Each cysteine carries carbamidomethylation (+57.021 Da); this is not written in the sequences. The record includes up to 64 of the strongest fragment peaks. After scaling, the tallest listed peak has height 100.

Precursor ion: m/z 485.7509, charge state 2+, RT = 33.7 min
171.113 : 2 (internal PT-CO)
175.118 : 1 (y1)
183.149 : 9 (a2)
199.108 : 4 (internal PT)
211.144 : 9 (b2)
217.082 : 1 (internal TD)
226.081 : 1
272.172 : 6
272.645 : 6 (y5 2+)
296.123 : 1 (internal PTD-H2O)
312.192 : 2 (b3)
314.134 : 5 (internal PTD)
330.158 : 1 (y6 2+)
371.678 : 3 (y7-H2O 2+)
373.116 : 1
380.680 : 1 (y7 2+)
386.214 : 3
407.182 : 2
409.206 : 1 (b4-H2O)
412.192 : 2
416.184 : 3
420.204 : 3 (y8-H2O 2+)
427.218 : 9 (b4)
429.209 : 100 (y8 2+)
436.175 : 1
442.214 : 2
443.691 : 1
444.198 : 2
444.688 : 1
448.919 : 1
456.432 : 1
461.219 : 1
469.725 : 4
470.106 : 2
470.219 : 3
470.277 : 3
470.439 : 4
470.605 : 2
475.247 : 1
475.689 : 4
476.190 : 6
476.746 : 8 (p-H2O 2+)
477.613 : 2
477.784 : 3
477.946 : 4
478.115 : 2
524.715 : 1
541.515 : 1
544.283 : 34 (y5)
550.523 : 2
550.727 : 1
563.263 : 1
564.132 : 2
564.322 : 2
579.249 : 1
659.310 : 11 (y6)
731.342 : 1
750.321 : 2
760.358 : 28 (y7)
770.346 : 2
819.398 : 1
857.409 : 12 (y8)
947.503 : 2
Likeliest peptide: LPTDPQSGR
Probability: 99%
Chemical formula: C40H67N13O15 | Calculated mass: 969.4880 Da | Mass error: -0.7 ppm | Intensity explained: 74% | Cleavages seen: 5 of 8 | Measured neutral mass: 969.487 Da

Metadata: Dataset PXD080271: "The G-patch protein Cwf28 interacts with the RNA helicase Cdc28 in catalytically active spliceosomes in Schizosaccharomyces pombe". Sample species: Schizosaccharomyces pombe. The study asks which proteins associate with the essential fission yeast G-patch protein Cwf28, to place it within the spliceosome. Native Cwf28-containing complexes were isolated by tandem affinity purification from a TAP-tagged strain and identified by LC-MS/MS. Two biological replicates were each measured in technical duplicate, with no control pulldown. Protein digestion was performed with trypsin. Data were collected with HCD fragmentation on LTQ Orbitrap Elite.